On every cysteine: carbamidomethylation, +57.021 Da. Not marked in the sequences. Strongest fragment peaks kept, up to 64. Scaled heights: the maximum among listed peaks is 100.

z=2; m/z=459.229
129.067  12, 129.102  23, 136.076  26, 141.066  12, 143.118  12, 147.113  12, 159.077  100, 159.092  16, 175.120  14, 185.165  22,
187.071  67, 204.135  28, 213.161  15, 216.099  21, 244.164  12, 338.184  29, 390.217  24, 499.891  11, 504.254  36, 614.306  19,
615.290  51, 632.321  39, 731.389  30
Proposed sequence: DAVQNWGK
ID confidence: 0.99
Modified residues: none
Molecular formula: C40H60N12O13
Monoisotopic mass: 916.4403 Da
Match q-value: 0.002
Neutral mass: 916.443 Da
Termini: one end was not made by the enzyme
Order not shown by the fragments: D1-A2
Ion assignments: 147.113 y1 | 204.135 y2 | 390.217 y3 | 504.254 y4 | 632.321 y5 | 731.389 y6 | 187.071 b2 | 129.102 y1-H2O | 615.290 y5-NH3 | 159.077 a2 | 159.092 imm. W

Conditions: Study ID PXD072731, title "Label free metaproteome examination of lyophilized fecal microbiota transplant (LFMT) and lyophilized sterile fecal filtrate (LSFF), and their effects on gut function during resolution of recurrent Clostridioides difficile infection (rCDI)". Sample: Homo sapiens. Metaproteomics of stool from recurrent Clostridioides difficile infection patients treated with lyophilized fecal microbiota transplant (LFMT) or lyophilized sterile fecal filtrate (LSFF), at baseline and 24 weeks after treatment. The investigational products themselves were also compared, split into soluble and insoluble fractions. The runs here appear to be the investigational product fractions. The proteins underwent trypsin digestion. Fragment spectra were generated by HCD and measured on Orbitrap Exploris 480.